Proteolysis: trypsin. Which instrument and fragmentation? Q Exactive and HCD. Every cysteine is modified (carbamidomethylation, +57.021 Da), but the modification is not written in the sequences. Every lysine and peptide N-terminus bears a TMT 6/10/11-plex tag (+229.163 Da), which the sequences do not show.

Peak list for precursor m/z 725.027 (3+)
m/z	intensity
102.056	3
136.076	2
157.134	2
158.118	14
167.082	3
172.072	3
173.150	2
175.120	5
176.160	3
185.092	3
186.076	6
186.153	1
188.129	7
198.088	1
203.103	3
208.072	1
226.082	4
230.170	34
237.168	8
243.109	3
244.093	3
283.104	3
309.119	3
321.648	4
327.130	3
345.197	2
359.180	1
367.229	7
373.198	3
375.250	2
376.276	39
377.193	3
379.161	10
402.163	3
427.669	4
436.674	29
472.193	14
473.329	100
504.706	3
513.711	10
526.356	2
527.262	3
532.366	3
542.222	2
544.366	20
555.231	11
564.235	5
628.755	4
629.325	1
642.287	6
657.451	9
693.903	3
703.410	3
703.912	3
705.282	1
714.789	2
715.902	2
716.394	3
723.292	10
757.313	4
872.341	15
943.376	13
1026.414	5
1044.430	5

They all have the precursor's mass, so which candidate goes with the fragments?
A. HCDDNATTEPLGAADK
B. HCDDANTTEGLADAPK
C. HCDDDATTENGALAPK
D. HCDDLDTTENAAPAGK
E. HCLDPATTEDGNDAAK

C
Looking at matched b and y ions, we get 7 for A, 10 for B, 17 for C, 7 for D and 3 for E.

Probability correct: 99%
Interpreted peaks:
  102.056 immonium E
  172.072 internal NG
  185.092 internal TT-18
  203.103 internal TT
  226.082 internal EN-18
  230.170 intact tag
  237.168 y2^2
  243.109 internal NGA
  244.093 internal EN
  321.648 b3^2
  367.229 b1
  376.276 y1
  379.161 b4^2
  402.163 internal TENG
  427.669 b5-18^2
  436.674 b5^2
  472.193 b6^2
  473.329 y2
  513.711 b7-18^2
  526.356 y3-18
  527.262 b2
  544.366 y3
  564.235 b8-18^2
  628.755 b9-18^2
  642.287 b3
  657.451 y4
  723.292 b11^2
  757.313 b4
  872.341 b5
  943.376 b6
  1026.414 b7-18
  1044.430 b7